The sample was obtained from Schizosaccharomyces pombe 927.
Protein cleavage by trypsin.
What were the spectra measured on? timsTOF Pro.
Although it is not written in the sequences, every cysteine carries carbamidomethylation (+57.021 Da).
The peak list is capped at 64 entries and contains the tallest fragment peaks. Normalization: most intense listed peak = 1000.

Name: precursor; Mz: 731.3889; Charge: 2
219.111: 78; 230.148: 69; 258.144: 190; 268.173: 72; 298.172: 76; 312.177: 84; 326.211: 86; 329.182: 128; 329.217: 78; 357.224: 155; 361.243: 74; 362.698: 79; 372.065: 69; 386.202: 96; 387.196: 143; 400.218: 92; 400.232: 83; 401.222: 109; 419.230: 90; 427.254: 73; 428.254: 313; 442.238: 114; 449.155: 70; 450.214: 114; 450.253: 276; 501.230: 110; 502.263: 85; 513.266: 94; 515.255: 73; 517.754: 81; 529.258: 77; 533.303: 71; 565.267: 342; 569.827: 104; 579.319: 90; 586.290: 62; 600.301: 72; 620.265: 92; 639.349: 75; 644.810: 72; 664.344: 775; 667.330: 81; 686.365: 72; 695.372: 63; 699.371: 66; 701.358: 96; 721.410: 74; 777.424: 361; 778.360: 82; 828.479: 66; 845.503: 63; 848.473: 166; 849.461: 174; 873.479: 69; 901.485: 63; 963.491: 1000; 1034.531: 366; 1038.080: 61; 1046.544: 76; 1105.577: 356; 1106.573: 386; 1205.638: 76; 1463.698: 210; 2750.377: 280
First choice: SGIVAADAIVDAFGR, probability 0.99
Modifications: none
Elemental formula: C64H104N18O21
Precursor mass error: +0.6 ppm
Bond coverage: 9 of 14
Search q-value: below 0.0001
Source protein: Probable electron transfer flavoprotein-ubiquinone oxidoreductase, mitochondrial (SPAC20G8.04c, P87111)
Order not shown by the fragments: S1-I3, A12-R15
Fragment matches: internal AF = 219.11 | a3 = 230.15 | b3 = 258.14 | b5 = 428.25 | y4 = 450.25 | y5 = 565.27 | y6 = 664.34 | b8-H2O = 667.33 | y7 = 777.42 | y8 = 848.47 | y9 = 963.49 | y10 = 1034.53 | y11 = 1105.58 | y11 isotope = 1106.57